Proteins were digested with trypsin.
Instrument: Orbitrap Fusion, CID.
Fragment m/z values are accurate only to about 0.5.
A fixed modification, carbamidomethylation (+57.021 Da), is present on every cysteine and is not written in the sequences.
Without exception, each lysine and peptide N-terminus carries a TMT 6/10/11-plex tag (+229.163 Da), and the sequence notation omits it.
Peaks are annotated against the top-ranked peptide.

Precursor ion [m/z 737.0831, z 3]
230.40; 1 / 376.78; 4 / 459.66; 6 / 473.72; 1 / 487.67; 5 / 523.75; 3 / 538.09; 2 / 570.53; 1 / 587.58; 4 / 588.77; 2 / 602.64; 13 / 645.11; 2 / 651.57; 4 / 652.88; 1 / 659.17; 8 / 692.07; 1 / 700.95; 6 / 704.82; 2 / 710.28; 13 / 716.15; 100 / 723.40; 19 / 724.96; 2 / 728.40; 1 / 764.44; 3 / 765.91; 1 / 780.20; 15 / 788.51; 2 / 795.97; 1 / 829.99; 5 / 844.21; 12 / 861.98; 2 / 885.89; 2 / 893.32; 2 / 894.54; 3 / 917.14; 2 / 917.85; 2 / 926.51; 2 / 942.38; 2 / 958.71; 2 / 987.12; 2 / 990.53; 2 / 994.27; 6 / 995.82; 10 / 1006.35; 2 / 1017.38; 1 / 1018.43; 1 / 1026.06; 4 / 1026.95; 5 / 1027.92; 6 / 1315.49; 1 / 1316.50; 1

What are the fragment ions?
| m/z | ion |
|---|---|
| 538.09 | b5²⁺ |
| 602.64 | b6²⁺ |
| 651.57 | y3 |
| 659.17 | b7²⁺ |
| 723.40 | b8²⁺ |
| 764.44 | y4 |
| 780.20 | b9²⁺ |
| 844.21 | b10²⁺ |

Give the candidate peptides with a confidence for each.
QEKETELELQM[+15.9949]K - 99%

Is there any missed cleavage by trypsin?
1, after K3.